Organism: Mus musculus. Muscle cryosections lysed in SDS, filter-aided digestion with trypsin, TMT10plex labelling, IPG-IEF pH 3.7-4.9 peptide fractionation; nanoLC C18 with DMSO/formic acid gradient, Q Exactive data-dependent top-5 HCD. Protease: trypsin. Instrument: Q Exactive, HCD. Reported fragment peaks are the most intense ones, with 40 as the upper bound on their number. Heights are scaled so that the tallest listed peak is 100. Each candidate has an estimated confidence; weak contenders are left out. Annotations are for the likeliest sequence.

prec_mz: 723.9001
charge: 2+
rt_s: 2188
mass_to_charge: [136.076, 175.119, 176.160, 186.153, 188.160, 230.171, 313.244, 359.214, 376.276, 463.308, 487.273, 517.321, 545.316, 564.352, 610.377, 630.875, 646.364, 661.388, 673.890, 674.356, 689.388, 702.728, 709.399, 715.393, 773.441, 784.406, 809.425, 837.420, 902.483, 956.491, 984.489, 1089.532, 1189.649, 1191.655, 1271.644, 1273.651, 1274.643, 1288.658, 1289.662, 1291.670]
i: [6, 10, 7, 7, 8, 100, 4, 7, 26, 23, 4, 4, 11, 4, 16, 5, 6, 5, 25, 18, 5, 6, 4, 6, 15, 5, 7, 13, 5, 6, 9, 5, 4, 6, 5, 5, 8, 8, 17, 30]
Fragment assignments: 376.276 (y1 +K[TMT6plex]); 463.308 (y2 +S); 610.377 (y3 +F); 773.441 (y4 +Y); 902.483 (y5 +E); 545.316 (b2 +[TMT6plex]-SK[Succinyl]); 674.356 (b3 +E); 837.420 (b4 +Y); 984.489 (b5 +F); 517.321 (a2); 646.364 (a3); 809.425 (a4); 956.491 (a5); 136.076 (Imm-Y); 230.171 (cleaved tag)
Interpretation: [TMT6plex]-SK[Succinyl]EYFSK[TMT6plex] [high]
Error: +3.4 ppm
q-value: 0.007